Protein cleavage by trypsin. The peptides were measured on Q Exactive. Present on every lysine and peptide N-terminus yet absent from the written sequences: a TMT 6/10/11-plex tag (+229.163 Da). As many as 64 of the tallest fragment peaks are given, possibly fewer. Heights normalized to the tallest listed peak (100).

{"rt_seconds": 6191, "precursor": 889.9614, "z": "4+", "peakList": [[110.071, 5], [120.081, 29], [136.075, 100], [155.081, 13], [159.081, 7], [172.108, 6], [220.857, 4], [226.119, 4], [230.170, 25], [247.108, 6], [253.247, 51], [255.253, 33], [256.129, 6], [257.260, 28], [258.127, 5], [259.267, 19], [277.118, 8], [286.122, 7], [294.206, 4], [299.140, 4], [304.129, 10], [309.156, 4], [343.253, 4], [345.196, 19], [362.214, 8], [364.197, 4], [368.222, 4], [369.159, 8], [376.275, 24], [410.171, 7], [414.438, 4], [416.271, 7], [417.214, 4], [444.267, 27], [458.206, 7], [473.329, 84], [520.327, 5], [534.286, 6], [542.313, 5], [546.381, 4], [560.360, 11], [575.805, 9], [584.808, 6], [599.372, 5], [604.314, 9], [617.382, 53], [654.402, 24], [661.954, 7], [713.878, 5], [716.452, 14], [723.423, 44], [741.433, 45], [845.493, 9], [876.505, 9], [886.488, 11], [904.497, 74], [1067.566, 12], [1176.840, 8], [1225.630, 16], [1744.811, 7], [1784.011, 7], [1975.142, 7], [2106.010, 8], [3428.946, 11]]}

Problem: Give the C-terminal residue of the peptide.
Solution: Lysine (K)

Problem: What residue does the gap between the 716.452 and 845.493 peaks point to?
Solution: Spacing 129.041 -> glutamate (E), residue mass 129.043.

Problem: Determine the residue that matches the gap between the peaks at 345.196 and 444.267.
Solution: Here the gap is 99.071, a match for valine (V) with its residue mass of 99.068.

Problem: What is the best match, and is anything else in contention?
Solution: DVPLSYYTGILGMPGMTAYTGFFEVGSPK [near certain]

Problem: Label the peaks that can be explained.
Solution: 376.275 = y1, 473.329 = y2, 560.360 = y3, 617.382 = y4, 716.452 = y5, 845.493 = y6, 2106.010 = y18, 345.196 = b1, 444.267 = b2, 654.402 = b4, 741.433 = b5, 904.497 = b6, 1067.566 = b7, 1225.630 = b9, 599.372 = y4-H2O, 723.423 = b5-H2O, 886.488 = b6-H2O, 416.271 = a2, 876.505 = a6, 155.081 = PG internal, 277.118 = FE internal, 286.122 = GMP internal, 458.206 = PGMTA internal, 120.081 = Imm-F, 136.075 = Imm-Y, 230.170 = tag ion

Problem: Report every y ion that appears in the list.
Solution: y1, y2, y3, y4, y5, y6 and y18.

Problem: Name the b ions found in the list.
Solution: b1, b2, b4, b5, b6, b7 and b9.

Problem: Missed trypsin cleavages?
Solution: It has none.

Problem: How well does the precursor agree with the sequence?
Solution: The calculated m/z is 889.9592, so the error is +2.5 ppm.